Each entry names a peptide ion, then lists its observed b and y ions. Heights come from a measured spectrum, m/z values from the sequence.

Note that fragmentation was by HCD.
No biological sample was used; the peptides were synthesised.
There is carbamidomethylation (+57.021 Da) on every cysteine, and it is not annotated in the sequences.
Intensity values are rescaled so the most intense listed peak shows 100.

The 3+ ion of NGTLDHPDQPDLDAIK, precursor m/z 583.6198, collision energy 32
147.113;49 = y1
172.072;30 = b2
260.197;17 = y2
273.119;12 = b3
331.234;33 = y3
386.216;56 = y7²⁺
446.261;17 = y4
556.285;29 = y10²⁺
559.345;36 = y5
624.815;27 = y11²⁺
638.289;4 = b6
674.372;27 = y6
682.328;25 = y12²⁺
735.342;2 = b7
738.870;41 = y13²⁺
771.425;100 = y7
789.394;27 = y14²⁺
817.905;30 = y15²⁺
850.369;7 = b8
899.483;9 = y8
978.428;4 = b9
1014.510;8 = y9
1111.563;51 = y10
1248.622;1 = y11
1363.649;1 = y12

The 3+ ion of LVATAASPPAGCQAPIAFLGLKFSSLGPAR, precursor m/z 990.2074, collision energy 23
175.119;1 = y1
213.160;5 = b2
284.197;3 = b3
385.245;3 = b4
400.230;2 = y4
456.282;4 = b5
513.314;1 = y5
527.319;7 = b6
600.346;1 = y6
614.351;11 = b7
623.369;1 = y12²⁺
687.378;1 = y7
711.404;1 = b8
834.447;3 = y8
837.490;2 = y16²⁺
873.009;1 = y17²⁺
879.493;1 = b10
962.542;1 = y9
1017.054;1 = y19²⁺
1045.564;3 = y20²⁺
1081.083;1 = y21²⁺
1129.609;11 = y22²⁺
1132.647;2 = y11
1178.136;100 = y23²⁺
1221.652;28 = y24²⁺
1257.170;14 = y25²⁺
1292.689;5 = y26²⁺
1343.213;1 = y27²⁺
1378.731;1 = y28²⁺
1392.800;1 = y13
1673.974;2 = y16

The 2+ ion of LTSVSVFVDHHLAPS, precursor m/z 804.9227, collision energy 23
203.103;83 = y2
215.139;15 = b2
274.140;14 = y3
302.171;18 = b3
668.356;22 = b12²⁺
703.875;96 = b13²⁺
748.381;100 = y14²⁺
752.401;28 = b14²⁺
875.437;15 = y8
1022.505;25 = y9
1085.563;11 = b10
1208.606;16 = y11
1335.706;13 = b12
1406.743;36 = b13

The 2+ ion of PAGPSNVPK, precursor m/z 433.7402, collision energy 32
147.113;41 = y1
169.097;57 = b2
226.119;26 = b3
244.166;100 = y2
321.184;7 = y6²⁺
343.234;11 = y3
410.203;8 = b5
457.277;6 = y4
524.246;25 = b6
544.309;9 = y5
623.315;24 = b7
641.362;21 = y6
698.383;100 = y7
769.420;88 = y8

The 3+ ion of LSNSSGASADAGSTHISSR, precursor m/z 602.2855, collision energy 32
175.119;17 = y1
201.123;44 = b2
262.151;10 = y2
300.167;15 = y5²⁺
315.166;13 = b3
349.183;57 = y3
402.198;9 = b4
422.717;19 = y8²⁺
458.236;34 = y9²⁺
462.267;31 = y4
515.749;36 = y10²⁺
551.268;39 = y11²⁺
594.784;99 = y12²⁺
599.326;39 = y5
630.302;44 = y13²⁺
658.813;91 = y14²⁺
700.374;24 = y6
702.329;93 = y15²⁺
745.845;55 = y16²⁺
787.406;28 = y7
802.867;31 = y17²⁺
844.427;100 = y8
846.383;32 = y18²⁺
915.464;62 = y9
1030.491;77 = y10
1101.528;32 = y11
1188.560;38 = y12
1259.597;14 = y13

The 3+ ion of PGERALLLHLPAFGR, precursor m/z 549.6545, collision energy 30
155.081;1 = b2
175.119;4 = y1
274.153;7 = y5²⁺
312.677;1 = b6²⁺
330.695;1 = y6²⁺
369.219;3 = b7²⁺
379.209;1 = y3
399.224;5 = y7²⁺
425.761;4 = b8²⁺
450.246;3 = y4
455.767;1 = y8²⁺
494.290;58 = b9²⁺
547.299;100 = y5
550.832;18 = b10²⁺
624.346;4 = b6
660.383;16 = y6
737.430;9 = b7
775.452;1 = y14²⁺
797.442;4 = y7
850.515;39 = b8
987.573;4 = b9
1100.657;1 = b10

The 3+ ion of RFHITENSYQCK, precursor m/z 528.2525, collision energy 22
147.113;8 = y1
221.121;15 = b3²⁺
277.664;42 = b4²⁺
307.143;18 = y2
328.187;95 = b5²⁺
343.152;2 = y5²⁺
392.709;74 = b6²⁺
400.174;10 = y6²⁺
435.202;15 = y3
441.236;100 = b3
449.730;58 = b7²⁺
493.246;47 = b8²⁺
515.219;37 = y8²⁺
554.320;41 = b4
571.761;19 = y9²⁺
574.778;9 = b9²⁺
598.265;35 = y4
638.807;25 = b10²⁺
640.290;7 = y10²⁺
655.367;12 = b5
685.297;45 = y5
718.822;12 = b11²⁺
784.410;14 = b6
799.340;65 = y6
898.453;3 = b7
928.383;62 = y7
1029.431;58 = y8
1142.515;3 = y9

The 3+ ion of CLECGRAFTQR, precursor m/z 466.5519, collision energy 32
175.119;17 = y1
274.122;5 = b2
303.178;2 = y2
403.165;2 = b3
404.225;4 = y3
418.230;10 = y7²⁺
498.246;38 = y8²⁺
551.294;4 = y4
562.767;100 = y9²⁺
619.309;34 = y10²⁺
622.331;5 = y5

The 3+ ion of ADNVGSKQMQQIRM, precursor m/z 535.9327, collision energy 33
150.058;6 = y1
187.071;25 = b2
274.155;2 = y4²⁺
301.114;35 = b3
306.159;20 = y2
400.183;4 = b4
419.243;12 = y3
531.781;15 = y8²⁺
547.302;29 = y4
575.297;13 = y9²⁺
603.808;100 = y10²⁺
653.342;24 = y11²⁺
675.361;29 = y5
710.363;17 = y12²⁺
767.877;10 = y13²⁺
800.390;2 = b8
806.401;31 = y6
934.460;37 = y7
1062.555;3 = y8
1149.587;2 = y9
1206.608;4 = y10

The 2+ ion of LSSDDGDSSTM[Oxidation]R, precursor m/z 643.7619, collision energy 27
201.123;58 = b2
403.182;21 = b4
510.234;27 = y4
518.209;29 = b5
543.704;38 = y10²⁺
587.220;75 = y11²⁺
597.266;45 = y5
769.315;62 = y7
884.341;57 = y8
999.368;63 = y9
1086.400;100 = y10
1173.432;26 = y11

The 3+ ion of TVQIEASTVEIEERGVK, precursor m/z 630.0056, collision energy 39
147.113;36 = y1
201.123;96 = b2
303.203;7 = y3
329.182;24 = b3
459.304;23 = y4
480.261;5 = y8²⁺
529.796;10 = y9²⁺
580.320;8 = y10²⁺
588.346;42 = y5
623.836;9 = y11²⁺
659.354;11 = y12²⁺
717.389;58 = y6
723.875;9 = y13²⁺
830.473;72 = y7
959.516;100 = y8
1058.584;44 = y9
1159.632;34 = y10
1246.664;29 = y11
1300.663;10 = b12
1317.701;31 = y12
1446.743;24 = y13

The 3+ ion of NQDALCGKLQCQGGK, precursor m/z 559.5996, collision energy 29
147.113;9 = y1
204.134;6 = y2
243.109;21 = b2
261.156;9 = y3
358.136;8 = b3
389.214;4 = y4
395.697;2 = y7²⁺
429.173;2 = b4
459.745;4 = y8²⁺
488.256;27 = y9²⁺
542.257;8 = b5
549.245;15 = y5
568.271;84 = y10²⁺
624.813;47 = y11²⁺
660.332;60 = y12²⁺
677.304;14 = y6
717.845;100 = y13²⁺
781.874;7 = y14²⁺
790.388;19 = y7
918.483;2 = y8
975.504;11 = y9
1135.535;7 = y10

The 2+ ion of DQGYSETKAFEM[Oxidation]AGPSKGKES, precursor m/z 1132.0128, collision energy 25
244.093;9 = b2
301.114;11 = b3
420.209;25 = y4
548.304;6 = y5
732.389;15 = y7
781.300;10 = b7
789.410;18 = y8
860.447;10 = y9
900.428;17 = y17²⁺
922.412;5 = b17²⁺
980.432;15 = b9
981.959;7 = y18²⁺
1007.483;17 = y10
1010.470;35 = y19²⁺
1014.970;50 = b19²⁺
1074.499;100 = y20²⁺
1079.491;71 = b20²⁺
1136.525;11 = y11
1283.594;7 = y12
1354.631;11 = y13